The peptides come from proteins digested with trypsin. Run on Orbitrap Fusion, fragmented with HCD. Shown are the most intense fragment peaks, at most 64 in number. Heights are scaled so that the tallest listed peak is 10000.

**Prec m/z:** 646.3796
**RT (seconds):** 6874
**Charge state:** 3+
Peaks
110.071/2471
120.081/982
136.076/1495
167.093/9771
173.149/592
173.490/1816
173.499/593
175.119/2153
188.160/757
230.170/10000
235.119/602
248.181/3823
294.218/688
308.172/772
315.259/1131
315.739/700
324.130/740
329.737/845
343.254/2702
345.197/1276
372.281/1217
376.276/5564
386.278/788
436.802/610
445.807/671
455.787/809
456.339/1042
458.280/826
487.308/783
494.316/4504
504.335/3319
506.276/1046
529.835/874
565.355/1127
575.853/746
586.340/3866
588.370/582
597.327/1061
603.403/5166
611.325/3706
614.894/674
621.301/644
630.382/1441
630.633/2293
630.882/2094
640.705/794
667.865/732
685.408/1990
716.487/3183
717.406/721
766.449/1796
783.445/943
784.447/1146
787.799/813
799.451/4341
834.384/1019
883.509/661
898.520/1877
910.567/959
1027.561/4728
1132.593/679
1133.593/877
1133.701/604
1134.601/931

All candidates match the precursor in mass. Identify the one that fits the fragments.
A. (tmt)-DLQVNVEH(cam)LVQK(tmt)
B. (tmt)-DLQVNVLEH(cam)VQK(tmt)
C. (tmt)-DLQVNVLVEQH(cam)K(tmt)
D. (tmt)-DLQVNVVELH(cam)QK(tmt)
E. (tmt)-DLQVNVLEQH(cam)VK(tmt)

A, which is (tmt)-DLQVNVEH(cam)LVQK(tmt).

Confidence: fairly confident, 90%
Peak assignments: imm H (110.071); tag ion (230.170); b1 (345.197); y1 (376.276); y5^2 (455.787); b2 (458.280); y2-NH3 (487.308); y2 (504.335); b3 (586.340); y3 (603.403); b8^2 (611.325); prec-NH3^3 (640.705); b9^2 (667.865); b4 (685.408); y4 (716.487); b10^2 (717.406); b5 (799.451); b6 (898.520); y5 (910.567); b7 (1027.561)